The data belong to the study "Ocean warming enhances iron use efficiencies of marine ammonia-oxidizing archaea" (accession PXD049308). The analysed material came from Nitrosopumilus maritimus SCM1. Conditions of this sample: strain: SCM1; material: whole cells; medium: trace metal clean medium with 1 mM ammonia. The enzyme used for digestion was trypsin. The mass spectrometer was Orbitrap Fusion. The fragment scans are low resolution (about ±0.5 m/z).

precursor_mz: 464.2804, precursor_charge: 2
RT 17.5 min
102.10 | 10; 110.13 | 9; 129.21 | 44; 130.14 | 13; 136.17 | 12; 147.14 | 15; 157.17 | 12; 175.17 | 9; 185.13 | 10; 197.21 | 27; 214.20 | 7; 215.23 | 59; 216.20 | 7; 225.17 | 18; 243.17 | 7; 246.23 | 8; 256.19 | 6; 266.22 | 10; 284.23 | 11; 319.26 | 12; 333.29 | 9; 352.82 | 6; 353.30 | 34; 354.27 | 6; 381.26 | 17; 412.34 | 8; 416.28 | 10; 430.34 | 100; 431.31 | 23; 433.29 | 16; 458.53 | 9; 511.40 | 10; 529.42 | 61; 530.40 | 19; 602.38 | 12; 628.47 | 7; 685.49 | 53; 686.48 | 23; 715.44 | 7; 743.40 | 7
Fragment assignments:
102.10 → a1
129.21 → y1-18
147.14 → y1
215.23 → a2
225.17 → b2-18
243.17 → b2
246.23 → y2
256.19 → y5-18^2
333.29 → y3
381.26 → b4-18
412.34 → y4-18
430.34 → y4
431.31 → y4 iso1
511.40 → y5-18
529.42 → y5
530.40 → y5 iso1
628.47 → y6
685.49 → y7
686.48 → y7 iso1
Possible identities:
1. ELGVVPSVK [very strong]
Calculated mass: 926.5437 Da
Explained intensity: 67%
Backbone bonds with an ion: 7 of 8
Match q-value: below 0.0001
Organism: Nitrosopumilus maritimus
Observed mass: 926.546 Da
Residues the ladder does not order: E1-L2